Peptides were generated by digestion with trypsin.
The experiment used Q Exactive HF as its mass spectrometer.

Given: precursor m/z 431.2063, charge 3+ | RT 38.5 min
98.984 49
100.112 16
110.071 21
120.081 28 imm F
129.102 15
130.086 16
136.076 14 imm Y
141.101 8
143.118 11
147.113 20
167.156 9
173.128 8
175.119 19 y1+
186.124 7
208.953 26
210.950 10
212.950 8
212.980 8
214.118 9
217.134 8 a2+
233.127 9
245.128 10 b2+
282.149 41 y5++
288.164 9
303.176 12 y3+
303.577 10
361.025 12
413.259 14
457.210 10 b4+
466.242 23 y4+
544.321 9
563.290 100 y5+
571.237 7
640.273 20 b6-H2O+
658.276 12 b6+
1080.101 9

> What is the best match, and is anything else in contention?
FPPDNSAPYGAR, 0.99

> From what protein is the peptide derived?
Fructose-1,6-bisphosphatase 1 (FBP1, Q3SZB7), residues 233 to 244; number of other genes with the same peptide: 1.

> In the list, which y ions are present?
y1, y3, y4 and y5.

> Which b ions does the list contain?
b2, b4 and b6.

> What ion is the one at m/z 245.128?
m/z 245.128 corresponds to b2+, i.e. the first 2 residues (FP), charge 1+.